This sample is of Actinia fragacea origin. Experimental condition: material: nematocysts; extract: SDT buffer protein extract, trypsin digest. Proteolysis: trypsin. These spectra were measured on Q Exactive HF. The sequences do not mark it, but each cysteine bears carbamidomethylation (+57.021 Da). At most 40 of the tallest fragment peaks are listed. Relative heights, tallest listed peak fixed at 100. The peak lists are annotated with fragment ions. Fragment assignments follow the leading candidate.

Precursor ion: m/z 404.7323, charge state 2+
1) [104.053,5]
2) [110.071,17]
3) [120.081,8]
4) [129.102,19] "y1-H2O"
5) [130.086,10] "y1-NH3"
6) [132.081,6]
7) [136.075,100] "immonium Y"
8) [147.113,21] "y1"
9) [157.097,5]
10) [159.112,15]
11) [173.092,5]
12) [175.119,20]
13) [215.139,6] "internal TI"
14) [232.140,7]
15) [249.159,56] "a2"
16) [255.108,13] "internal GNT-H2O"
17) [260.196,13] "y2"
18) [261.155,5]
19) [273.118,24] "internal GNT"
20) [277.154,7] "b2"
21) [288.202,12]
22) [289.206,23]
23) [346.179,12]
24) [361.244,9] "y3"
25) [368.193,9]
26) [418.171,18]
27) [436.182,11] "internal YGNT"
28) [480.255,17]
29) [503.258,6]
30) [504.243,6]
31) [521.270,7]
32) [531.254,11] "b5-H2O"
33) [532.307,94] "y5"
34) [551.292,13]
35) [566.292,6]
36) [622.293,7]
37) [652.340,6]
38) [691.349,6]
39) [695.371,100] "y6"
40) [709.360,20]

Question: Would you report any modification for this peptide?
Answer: No modifications to list.

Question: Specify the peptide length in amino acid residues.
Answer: Number of residues: 7.

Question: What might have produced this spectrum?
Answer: IYGNTIK
Probability: 0.98